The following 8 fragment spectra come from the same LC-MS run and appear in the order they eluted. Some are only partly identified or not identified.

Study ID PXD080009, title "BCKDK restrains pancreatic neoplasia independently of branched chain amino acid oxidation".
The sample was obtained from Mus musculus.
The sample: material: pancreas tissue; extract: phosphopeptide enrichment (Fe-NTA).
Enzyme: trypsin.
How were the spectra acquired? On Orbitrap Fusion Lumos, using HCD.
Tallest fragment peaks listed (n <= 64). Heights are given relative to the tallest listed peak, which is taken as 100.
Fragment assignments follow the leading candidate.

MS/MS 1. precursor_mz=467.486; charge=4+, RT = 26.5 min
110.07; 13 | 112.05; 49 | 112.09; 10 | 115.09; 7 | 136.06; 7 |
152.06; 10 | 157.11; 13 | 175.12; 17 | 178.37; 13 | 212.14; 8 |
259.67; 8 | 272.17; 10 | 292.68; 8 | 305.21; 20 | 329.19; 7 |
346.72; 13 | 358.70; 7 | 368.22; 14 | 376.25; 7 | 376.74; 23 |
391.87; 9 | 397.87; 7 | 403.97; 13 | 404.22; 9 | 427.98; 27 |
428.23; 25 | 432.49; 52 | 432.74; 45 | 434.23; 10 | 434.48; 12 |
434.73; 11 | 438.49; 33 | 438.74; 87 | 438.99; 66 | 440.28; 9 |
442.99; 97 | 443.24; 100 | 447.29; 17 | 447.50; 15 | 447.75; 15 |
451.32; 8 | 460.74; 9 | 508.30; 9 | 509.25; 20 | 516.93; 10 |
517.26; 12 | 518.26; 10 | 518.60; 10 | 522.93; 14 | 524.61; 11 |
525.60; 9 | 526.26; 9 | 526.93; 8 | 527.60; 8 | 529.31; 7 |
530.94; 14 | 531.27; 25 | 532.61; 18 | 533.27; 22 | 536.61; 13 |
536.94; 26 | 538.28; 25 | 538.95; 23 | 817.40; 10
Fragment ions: immonium R-NH3 = 112.09, y(1)-H2O = 157.11, y(1) = 175.12, b(2)(2+) = 259.67, y(2) = 272.17, intact tag = 305.21, y(6)-NH3(2+) = 368.22, y(6)(2+) = 376.74, precursor-H3PO4(4+) = 442.99, precursor-H3PO4(4+) M+1 = 443.24, y(4)-NH3 = 508.30, b(7)-H3PO4(2+) = 509.25
Possible sequences: {"[TMTpro]-GRGS[Phospho]EEDRAPRPR": 0.90}
Intensity explained: 27% | Protein match: Secretogranin-1 (Chgb, P16014) | Observed mass: 1865.915 Da

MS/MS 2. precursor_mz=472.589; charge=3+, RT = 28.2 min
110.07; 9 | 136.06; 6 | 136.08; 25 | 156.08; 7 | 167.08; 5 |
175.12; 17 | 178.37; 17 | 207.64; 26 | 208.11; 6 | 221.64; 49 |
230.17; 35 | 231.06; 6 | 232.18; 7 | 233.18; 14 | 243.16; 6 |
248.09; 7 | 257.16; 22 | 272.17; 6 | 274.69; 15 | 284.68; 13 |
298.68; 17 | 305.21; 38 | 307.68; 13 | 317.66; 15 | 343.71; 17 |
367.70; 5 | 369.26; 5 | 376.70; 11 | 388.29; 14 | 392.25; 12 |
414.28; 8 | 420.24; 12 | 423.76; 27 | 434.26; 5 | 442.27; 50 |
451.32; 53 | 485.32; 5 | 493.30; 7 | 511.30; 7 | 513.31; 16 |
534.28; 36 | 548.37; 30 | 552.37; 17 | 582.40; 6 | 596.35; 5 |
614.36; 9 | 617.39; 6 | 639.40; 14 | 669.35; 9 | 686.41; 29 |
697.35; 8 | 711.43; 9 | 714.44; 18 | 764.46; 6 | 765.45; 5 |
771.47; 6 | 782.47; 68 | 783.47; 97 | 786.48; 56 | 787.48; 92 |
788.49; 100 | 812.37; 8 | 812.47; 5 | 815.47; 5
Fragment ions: immonium H = 110.07, b(1)(2+) = 221.64, b(2)(2+) = 257.16, y(2)(2+) = 274.69, b(3)-H2O(2+) = 298.68, intact tag = 305.21, b(3)(2+) = 307.68, a(1) = 414.28, b(1) = 442.27, y(1) = 451.32, a(2) = 485.32, b(2) = 513.31, y(2) = 548.37, b(3)-H2O = 596.35, b(3) = 614.36, y(3)-H3PO4 = 617.39
Possible sequences: {"[TMTpro]-HATSS[Phospho]PK[TMTpro]": 0.70, "[TMTpro]-HATS[Phospho]SPK[TMTpro]": 0.20}
Too few site-determining ions to place the modification firmly.
Protein match: Adenylate cyclase type 9 (Adcy9, P51830) | Observed mass: 1414.745 Da

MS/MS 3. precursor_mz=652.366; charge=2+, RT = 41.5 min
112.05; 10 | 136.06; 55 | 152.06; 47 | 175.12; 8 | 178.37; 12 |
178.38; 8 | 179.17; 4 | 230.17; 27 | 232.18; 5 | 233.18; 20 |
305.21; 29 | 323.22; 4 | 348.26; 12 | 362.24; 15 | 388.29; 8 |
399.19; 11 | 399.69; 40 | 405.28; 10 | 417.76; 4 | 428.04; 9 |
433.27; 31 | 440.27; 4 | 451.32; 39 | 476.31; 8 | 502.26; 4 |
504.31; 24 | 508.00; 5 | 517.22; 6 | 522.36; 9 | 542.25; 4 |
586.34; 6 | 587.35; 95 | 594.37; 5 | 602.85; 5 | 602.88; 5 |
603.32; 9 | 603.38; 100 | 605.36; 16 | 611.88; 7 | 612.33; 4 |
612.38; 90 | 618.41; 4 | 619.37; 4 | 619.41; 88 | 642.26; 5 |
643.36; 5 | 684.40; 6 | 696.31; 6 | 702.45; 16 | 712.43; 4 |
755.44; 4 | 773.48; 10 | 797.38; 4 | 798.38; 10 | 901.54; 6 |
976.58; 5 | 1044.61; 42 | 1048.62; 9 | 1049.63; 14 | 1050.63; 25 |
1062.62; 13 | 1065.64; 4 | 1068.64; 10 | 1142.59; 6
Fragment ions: intact tag = 305.21, b(1) = 362.24, a(2) = 405.28, b(2) = 433.27, y(1) = 451.32, a(3) = 476.31, b(3) = 504.31, y(2) = 522.36, b(4)-H3PO4 = 587.35, precursor-H3PO4(2+) = 603.38, y(3) = 619.41, precursor-H2O(2+) = 643.36, b(5)-H3PO4 = 684.40, y(4)-H3PO4 = 702.45, b(6)-H3PO4 = 755.44, y(5)-H3PO4 = 773.48
Possible sequences: {"[TMTpro]-GAAT[Phospho]PAK[TMTpro]": 0.99}
Intensity explained: 44% | Protein match: Nucleolin (Ncl, P09405) | Observed mass: 1302.717 Da

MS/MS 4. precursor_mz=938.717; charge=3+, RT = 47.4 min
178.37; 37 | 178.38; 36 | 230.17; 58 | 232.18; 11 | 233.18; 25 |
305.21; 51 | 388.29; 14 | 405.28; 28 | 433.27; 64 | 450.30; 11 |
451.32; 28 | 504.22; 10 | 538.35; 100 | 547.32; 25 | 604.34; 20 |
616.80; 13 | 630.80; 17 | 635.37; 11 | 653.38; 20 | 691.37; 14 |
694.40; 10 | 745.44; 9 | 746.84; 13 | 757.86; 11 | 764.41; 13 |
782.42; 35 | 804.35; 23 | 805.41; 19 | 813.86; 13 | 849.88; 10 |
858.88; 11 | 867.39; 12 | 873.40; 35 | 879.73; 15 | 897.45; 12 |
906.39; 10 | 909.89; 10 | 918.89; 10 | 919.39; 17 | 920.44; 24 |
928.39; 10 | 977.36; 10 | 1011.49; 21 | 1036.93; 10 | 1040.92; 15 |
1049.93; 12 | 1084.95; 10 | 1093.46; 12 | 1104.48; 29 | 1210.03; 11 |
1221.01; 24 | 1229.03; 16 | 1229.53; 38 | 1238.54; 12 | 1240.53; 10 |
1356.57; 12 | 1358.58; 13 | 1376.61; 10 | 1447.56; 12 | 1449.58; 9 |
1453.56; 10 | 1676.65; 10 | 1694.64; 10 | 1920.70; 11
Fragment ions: intact tag = 305.21, a(1) = 405.28, b(1) = 433.27, y(1) = 451.32, y(2) = 538.35, b(2) = 547.32, b(3) = 604.34, b(9)-H3PO4(2+) = 630.80, y(3)-H2O = 635.37, y(3) = 653.38, b(4) = 691.37, y(10)-H3PO4(2+) = 757.86, y(4)-H2O = 764.41, y(4) = 782.42, b(5) = 805.41, y(5) = 897.45, b(6) = 920.44, y(6) = 1011.49, b(8)-H3PO4 = 1104.48
Possible sequences: {"[TMTpro]-QNGSNDS[Phospho]DRYS[Phospho]DNDEDSK[TMTpro]": 0.90, "[TMTpro]-QNGSNDS[Phospho]DRY[Phospho]SDNDEDSK[TMTpro]": 0.05}
Too few site-determining ions to place the modification firmly.
Intensity explained: 44% | Protein match: Lamina-associated polypeptide 2, isoforms beta/delta/epsilon/gamma (Tmpo, Q61029) | Observed mass: 2813.129 Da

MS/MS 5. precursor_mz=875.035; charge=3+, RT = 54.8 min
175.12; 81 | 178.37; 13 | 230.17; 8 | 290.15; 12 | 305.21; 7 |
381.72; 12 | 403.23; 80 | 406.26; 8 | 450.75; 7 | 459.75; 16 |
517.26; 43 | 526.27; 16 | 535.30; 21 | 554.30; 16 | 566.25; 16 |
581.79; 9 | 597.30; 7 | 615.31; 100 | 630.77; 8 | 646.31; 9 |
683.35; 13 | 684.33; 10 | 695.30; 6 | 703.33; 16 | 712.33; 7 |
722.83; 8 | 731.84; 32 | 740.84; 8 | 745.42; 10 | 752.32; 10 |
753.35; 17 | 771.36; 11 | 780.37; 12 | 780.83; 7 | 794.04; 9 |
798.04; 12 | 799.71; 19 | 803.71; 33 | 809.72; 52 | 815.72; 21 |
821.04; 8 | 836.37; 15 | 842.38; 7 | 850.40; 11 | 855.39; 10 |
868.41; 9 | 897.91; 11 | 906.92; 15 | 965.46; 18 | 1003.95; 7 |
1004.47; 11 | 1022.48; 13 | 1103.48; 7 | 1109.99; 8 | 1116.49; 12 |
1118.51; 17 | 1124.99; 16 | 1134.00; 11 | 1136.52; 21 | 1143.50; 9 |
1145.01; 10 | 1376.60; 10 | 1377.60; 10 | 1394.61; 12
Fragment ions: y(1) = 175.12, y(2) = 290.15, intact tag = 305.21, b(4)(2+) = 381.72, y(3) = 403.23, b(1) = 406.26, b(6)-H3PO4(2+) = 459.75, b(7)-H3PO4(2+) = 517.26, b(2) = 535.30, b(7)(2+) = 566.25, b(8)-H3PO4(2+) = 581.79, y(5)-H2O = 597.30, y(5) = 615.31, b(8)(2+) = 630.77, b(9)-H3PO4(2+) = 646.31, y(6)-H3PO4 = 684.33, b(9)(2+) = 695.30, b(10)-H3PO4(2+) = 703.33, b(11)-H3PO4(2+) = 731.84, b(4)-NH3 = 745.42, b(10)(2+) = 752.32, y(7)-H3PO4 = 771.36, b(12)-H3PO4(2+) = 780.37, b(11)(2+) = 780.83, precursor-H3PO4(3+) = 842.38, y(8)-H3PO4 = 868.41, y(9)-H3PO4 = 965.46, y(10)-H3PO4 = 1022.48, y(13)-H3PO4 = 1394.61
Possible sequences: {"[TMTpro]-TEARSS[Phospho]DEENGPPSS[Phospho]PDLDR": 0.65, "[TMTpro]-TEARS[Phospho]SDEENGPPSS[Phospho]PDLDR": 0.30}
Too few site-determining ions to place the modification firmly.
Protein match: Proline-rich AKT1 substrate 1 (Akt1s1, Q9D1F4) | Observed mass: 2622.083 Da

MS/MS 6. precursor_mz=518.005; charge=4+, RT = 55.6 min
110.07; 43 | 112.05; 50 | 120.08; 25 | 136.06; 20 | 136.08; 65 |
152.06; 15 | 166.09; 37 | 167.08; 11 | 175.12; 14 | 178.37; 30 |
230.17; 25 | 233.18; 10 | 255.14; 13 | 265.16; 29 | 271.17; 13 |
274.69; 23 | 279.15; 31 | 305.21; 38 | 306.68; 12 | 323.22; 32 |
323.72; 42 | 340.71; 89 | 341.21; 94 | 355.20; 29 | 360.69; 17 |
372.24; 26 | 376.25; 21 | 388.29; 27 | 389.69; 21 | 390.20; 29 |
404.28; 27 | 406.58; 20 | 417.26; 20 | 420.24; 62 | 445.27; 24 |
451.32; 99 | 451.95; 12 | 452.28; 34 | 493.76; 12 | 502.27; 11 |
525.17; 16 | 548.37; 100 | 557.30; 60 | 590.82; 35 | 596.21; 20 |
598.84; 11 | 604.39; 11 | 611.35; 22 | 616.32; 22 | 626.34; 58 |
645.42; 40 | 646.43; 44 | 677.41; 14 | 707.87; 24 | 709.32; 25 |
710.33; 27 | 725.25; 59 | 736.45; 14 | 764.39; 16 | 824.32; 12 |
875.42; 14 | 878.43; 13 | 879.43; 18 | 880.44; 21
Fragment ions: immonium H = 110.07, immonium Y = 136.08, b(2)(2+) = 279.15, intact tag = 305.21, b(3)(2+) = 360.69, y(4)(2+) = 417.26, b(1) = 420.24, y(1) = 451.32, b(2) = 557.30, y(7)-H3PO4(2+) = 590.82, y(8)-H3PO4(2+) = 626.34, y(3) = 677.41, y(9)-H3PO4(2+) = 707.87
Possible sequences: {"[TMTpro]-DHYAYS[Phospho]DRPEK[TMTpro]": 0.98}
Intensity explained: 29% | Protein match: Protein transport protein Sec16A (Sec16a, E9QAT4) | Observed mass: 2067.991 Da

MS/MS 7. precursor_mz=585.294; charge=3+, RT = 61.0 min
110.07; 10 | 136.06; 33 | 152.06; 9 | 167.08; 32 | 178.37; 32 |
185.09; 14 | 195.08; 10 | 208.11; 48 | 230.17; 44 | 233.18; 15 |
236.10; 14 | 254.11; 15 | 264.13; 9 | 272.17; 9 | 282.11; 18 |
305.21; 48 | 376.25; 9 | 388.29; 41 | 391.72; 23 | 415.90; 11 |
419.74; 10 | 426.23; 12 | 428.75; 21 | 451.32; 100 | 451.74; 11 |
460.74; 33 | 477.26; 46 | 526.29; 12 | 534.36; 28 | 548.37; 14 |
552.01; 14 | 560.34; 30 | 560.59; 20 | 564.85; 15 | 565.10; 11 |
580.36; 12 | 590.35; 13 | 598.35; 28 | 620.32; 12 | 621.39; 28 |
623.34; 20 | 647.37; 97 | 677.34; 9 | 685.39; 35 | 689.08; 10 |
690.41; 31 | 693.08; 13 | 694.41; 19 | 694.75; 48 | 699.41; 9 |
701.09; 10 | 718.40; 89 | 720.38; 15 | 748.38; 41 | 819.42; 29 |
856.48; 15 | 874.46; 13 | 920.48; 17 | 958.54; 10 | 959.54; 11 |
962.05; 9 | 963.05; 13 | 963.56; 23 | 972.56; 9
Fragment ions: intact tag = 305.21, y(4)(2+) = 391.72, y(5)-H3PO4(2+) = 426.23, y(1) = 451.32, b(2) = 477.26, y(2)-CH4SO = 534.36, b(3) = 590.35, y(2) = 598.35, y(3)-CH4SO = 621.39, b(4) = 647.37, y(3) = 685.39, a(5) = 690.41, b(5) = 718.40, b(7)-H3PO4 = 874.46
Possible sequences: {"[TMTpro]-GDLGASS[Phospho]PSM[Oxidation]K[TMTpro]": 0.90, "[TMTpro]-GDLGAS[Phospho]SPSM[Oxidation]K[TMTpro]": 0.05}
Too few site-determining ions to place the modification firmly.
Intensity explained: 39% | Protein match: AHNAK nucleoprotein (Ahnak, E9Q616) | Observed mass: 1752.860 Da

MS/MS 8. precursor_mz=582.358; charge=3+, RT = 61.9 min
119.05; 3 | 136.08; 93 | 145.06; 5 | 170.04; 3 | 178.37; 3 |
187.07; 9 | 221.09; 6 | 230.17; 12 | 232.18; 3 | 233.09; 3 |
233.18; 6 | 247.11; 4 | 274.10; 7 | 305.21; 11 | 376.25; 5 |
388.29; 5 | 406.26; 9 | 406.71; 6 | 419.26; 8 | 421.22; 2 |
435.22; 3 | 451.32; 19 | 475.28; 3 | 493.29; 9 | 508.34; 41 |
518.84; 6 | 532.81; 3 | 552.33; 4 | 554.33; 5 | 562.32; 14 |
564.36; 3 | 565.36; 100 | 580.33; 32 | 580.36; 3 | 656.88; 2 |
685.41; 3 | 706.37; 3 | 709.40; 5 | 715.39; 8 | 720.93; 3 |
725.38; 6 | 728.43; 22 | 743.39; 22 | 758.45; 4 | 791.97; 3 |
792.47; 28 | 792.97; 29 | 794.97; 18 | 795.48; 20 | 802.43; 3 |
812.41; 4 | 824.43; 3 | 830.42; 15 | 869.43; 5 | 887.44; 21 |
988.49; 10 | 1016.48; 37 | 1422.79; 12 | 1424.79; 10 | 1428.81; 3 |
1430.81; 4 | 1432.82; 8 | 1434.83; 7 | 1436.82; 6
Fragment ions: intact tag = 305.21, b(1) = 376.25, y(1) = 451.32, b(4)(2+) = 518.84, y(2) = 580.36, y(6)(2+) = 685.41, y(3) = 709.40, y(4) = 824.43
Possible sequences: {"[TMTpro]-ALK[TMTpro]DEEK[TMTpro]": 0.90}
Intensity explained: 7% | Observed mass: 1744.052 Da